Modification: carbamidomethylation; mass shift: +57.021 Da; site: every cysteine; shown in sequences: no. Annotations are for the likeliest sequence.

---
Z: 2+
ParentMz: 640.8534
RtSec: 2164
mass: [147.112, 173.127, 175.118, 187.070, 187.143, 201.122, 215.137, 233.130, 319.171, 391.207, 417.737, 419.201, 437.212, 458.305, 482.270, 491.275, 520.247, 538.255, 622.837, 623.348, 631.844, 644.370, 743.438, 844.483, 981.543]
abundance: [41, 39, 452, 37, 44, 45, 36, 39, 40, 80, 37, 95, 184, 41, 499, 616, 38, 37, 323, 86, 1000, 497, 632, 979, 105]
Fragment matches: 631.84 [p-H2O²⁺]; 844.48 [y8]; 743.44 [y7]; 491.28 [y9²⁺]; 482.27 [y9-H2O²⁺]; 644.37 [y6]; 175.12 [y1]; 437.21 [b4]; 981.54 [y9]; 419.20 [b4-H2O]; 201.12 [TV internal]; 458.31 [y4]; 319.17 [b6²⁺]; 173.13 [TV-CO internal]; 520.25 [b5-H2O]; 187.07 [b2]; 538.26 [b5]
Best hit: EGIHTVGELVAR, 0.99
Mods: none | Formula: C55H93N17O18 | Mass error: +3.0 ppm | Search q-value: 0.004

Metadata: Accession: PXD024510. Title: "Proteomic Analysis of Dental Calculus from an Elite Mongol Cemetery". Digested with trypsin. For these measurements the instrument was Q Exactive.